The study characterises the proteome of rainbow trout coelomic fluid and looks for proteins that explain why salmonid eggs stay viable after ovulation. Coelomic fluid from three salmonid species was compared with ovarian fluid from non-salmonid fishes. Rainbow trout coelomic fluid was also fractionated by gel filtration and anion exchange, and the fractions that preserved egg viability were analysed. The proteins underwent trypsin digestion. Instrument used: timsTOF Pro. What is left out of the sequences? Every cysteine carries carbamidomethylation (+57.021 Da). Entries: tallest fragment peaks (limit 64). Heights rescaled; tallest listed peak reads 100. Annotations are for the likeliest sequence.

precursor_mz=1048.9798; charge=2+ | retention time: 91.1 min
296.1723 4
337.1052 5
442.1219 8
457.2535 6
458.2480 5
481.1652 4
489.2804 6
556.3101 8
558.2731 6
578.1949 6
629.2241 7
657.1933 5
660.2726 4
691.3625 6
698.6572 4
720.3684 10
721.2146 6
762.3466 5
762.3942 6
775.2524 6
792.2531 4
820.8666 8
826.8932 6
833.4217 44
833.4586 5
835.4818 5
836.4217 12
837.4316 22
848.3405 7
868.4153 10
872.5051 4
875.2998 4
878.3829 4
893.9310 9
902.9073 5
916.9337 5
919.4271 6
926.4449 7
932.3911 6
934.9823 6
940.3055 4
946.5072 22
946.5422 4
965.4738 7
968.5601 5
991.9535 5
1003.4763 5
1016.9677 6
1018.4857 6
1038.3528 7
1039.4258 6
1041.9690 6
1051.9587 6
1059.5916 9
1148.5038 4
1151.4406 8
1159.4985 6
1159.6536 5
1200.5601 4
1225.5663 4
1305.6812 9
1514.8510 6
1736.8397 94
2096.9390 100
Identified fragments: 457.2535 = y3; 556.3101 = y4; 578.1949 = int. PDM(ox)AM(ox); 721.2146 = b6; 762.3942 = y12++; 792.2531 = b7; 833.4217 = y6; 836.4217 = y14-CH4SO++; 868.4153 = y14++; 916.9337 = y15-H2O++; 946.5072 = y7; 1016.9677 = prec-CH4SO++; 1038.3528 = b9; 1059.5916 = y8; 1151.4406 = b10; 1305.6812 = y10; 2096.9390 = prec
Leading candidate: DMDPDM(ox)AM(ox)VLINYVYFK, 90% or DM(ox)DPDMAM(ox)VLINYVYFK, 5%
Same sequence; the site is what is uncertain.
Mods: oxidation on M6 and oxidation on M8
Formula: C94H141N19O29S3
Calculated mass: 2095.9305 Da
Mass error: +6.9 ppm
Share of listed intensity explained: 42%
Backbone bonds with an ion: 9 of 16
From protein: Serpin domain-containing protein (A0A8C9YKK6)
Measured neutral mass: 2095.945 Da
Residues whose order the peaks leave open: D1-D3, P4-D5, M8-V9, N12-Y13, Y15-K17